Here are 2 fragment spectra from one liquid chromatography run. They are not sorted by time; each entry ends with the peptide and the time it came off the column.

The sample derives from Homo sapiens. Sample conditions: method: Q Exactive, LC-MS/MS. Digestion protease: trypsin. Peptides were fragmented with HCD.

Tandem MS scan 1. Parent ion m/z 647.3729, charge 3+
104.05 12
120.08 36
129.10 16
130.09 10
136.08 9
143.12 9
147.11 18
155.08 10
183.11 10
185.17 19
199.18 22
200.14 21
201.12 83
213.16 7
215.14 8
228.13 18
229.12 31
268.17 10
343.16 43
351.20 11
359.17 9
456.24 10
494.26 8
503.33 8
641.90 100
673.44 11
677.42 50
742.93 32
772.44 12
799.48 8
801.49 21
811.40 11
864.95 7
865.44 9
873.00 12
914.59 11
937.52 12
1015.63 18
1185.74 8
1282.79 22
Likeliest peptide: DLNLMAPGLTIQAVRVTK
Assignment confidence: 0.99
Peaks accounted for: 104.05 imm M, 129.10 y1-H2O, 130.09 y1-NH3, 147.11 y1, 155.08 internal-PG, 200.14 internal-LN-CO, 201.12 a2, 215.14 internal-LT, 228.13 internal-LN, 229.12 b2, 268.17 internal-PGL, 343.16 b3, 359.17 internal-NLM, 456.24 b4, 503.33 y4, 641.90 y12++, 673.44 y6, 677.42 y13++, 742.93 y14++, 799.48 y15++, 801.49 y7, 914.59 y8, 1015.63 y9, 1185.74 y11, 1282.79 y12
Recorded at 169.0 min

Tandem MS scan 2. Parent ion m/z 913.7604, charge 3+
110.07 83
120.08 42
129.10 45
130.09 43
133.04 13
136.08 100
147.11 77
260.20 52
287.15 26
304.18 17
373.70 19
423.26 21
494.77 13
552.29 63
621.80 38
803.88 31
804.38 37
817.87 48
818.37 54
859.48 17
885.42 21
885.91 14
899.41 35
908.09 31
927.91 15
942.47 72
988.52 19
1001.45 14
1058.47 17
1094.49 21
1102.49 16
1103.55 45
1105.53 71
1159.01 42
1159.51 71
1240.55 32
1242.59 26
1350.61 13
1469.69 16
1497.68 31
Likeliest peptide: FRFTPPLEDSC[Carbamidomethyl]FHYGFNSNYLK
Assignment confidence: 0.99
Peaks accounted for: 110.07 imm H, 120.08 imm F, 129.10 y1-H2O, 130.09 y1-NH3, 133.04 imm C(cam), 136.08 imm Y, 147.11 y1, 260.20 y2, 287.15 b2-NH3, 304.18 b2, 373.70 b6++, 423.26 y3, 494.77 b8++, 552.29 b4, 621.80 y10++, 817.87 b13++, 818.37 b13++ 13C, 859.48 b7, 899.41 b14++, 908.09 precursor-NH3+++, 927.91 b15++, 942.47 y8, 988.52 b8, 1001.45 b16++, 1058.47 b17++, 1094.49 y18++, 1103.55 b9, 1105.53 y9, 1159.01 b19++, 1159.51 b19++ 13C, 1240.55 b20++, 1242.59 y10, 1350.61 b11, 1469.69 a12, 1497.68 b12
Recorded at 167.3 min